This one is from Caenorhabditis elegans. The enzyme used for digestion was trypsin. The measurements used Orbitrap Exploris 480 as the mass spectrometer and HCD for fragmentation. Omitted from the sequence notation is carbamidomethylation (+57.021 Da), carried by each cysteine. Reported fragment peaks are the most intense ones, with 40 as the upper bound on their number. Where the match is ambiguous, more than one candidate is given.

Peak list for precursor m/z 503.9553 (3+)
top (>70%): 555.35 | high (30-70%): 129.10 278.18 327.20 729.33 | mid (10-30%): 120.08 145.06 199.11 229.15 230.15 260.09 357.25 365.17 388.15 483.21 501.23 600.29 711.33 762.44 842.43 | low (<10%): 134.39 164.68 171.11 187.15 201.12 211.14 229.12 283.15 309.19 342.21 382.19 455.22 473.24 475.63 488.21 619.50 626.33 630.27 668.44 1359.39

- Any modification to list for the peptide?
  No, there is none to report.

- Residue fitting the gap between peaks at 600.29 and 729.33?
  Between the peaks lies a gap of 129.04, matching glutamate (E), for which the residue mass is 129.04.

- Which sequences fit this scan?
  SGDAGIVELIPTKPL [firm, 99%]

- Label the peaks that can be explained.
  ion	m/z
b2	145.06
internal GI	171.11
internal PT	199.11
internal VE-28	201.12
y2-18	211.14
internal VE	229.12
y2	229.15
internal TK	230.15
b3	260.09
y5^2	278.18
internal PTK-18	309.19
internal PTK	327.20
y3	357.25
b5	388.15
a6	473.24
b6-18	483.21
b6	501.23
y5	555.35
b7	600.29
y6	668.44
b8-18	711.33
b8	729.33
b9	842.43